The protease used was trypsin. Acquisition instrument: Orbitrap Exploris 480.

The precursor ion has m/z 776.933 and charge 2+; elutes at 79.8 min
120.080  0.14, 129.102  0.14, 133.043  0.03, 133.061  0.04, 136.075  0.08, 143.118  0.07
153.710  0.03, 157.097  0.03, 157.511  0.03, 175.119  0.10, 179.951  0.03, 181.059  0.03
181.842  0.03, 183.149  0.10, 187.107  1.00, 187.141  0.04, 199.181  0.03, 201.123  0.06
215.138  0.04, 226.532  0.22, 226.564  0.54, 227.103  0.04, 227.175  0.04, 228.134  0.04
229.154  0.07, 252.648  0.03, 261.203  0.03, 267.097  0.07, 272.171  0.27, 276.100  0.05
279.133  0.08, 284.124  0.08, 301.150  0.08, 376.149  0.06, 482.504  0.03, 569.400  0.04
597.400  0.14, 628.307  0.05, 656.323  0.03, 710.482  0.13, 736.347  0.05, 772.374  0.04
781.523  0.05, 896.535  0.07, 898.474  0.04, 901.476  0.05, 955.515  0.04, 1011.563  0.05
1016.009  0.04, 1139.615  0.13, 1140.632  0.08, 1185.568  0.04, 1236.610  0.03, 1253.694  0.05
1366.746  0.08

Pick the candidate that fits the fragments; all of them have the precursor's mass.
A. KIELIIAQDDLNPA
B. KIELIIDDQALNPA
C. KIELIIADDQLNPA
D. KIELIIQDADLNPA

C, which is KIELIIADDQLNPA.

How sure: very high, 99%
Fragment ions:
- 187.107: y2
- 284.124: y3-NH3
- 301.150: y3
- 569.400: a5
- 597.400: b5
- 710.482: b6
- 781.523: b7
- 896.535: b8
- 1011.563: b9
- 1139.615: b10
- 1366.746: b12